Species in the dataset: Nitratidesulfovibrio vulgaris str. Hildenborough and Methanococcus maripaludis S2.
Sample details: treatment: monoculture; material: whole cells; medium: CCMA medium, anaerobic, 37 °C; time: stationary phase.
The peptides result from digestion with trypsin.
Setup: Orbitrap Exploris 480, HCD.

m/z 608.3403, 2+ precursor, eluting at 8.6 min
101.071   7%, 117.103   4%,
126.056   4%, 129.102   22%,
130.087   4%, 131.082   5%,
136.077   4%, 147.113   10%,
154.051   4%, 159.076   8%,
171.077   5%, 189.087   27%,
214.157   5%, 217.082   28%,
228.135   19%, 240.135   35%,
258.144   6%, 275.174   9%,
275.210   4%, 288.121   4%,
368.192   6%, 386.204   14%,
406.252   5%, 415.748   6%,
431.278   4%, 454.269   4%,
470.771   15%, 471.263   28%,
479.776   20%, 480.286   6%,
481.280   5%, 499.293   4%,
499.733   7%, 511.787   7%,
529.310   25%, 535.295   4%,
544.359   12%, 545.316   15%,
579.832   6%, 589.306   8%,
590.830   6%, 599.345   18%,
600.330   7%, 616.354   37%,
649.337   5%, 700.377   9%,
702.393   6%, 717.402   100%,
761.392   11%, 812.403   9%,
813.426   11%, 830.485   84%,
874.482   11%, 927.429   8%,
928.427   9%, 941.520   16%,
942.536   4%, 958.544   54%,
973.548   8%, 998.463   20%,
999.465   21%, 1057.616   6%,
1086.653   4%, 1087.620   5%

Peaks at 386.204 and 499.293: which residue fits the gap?
The peaks are 113.089 apart, matching leucine or isoleucine (L/I) with residue mass 113.084.

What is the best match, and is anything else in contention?
GTVQLTANQRK
Posterior probability: 90%

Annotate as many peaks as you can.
{"147.113": "y1+", "431.278": "y3+", "545.316": "y4+", "616.354": "y5+", "717.402": "y6+", "830.485": "y7+", "415.748": "y7++", "958.544": "y8+", "479.776": "y8++", "1057.616": "y9+", "529.310": "y9++", "579.832": "y10++", "159.076": "b2+", "258.144": "b3+", "386.204": "b4+", "499.293": "b5+", "600.330": "b6+", "535.295": "b10++", "129.102": "y1-H2O+", "130.087": "y1-NH3+", "700.377": "y6-NH3+", "941.520": "y8-NH3+", "470.771": "y8-H2O++", "471.263": "y8-NH3++", "240.135": "b3-H2O+", "368.192": "b4-H2O+", "481.280": "b5-H2O+", "131.082": "a2+", "599.345": "p-H2O++", "228.135": "internal-VQ", "101.071": "imm. Q"}

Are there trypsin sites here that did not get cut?
After R10; 1 in total.

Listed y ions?
y1, y3, y4, y5, y6, y7, y8, y9 and y10.

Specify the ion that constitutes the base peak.
Ion: y6+. m/z: 717.402. Corresponds to the last 6 residues (TANQRK), charge 1+.

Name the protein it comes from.
Ribosome maturation protein SDO1 (MMP0250, Q6M0M0, Methanococcus maripaludis), residues 83 to 93.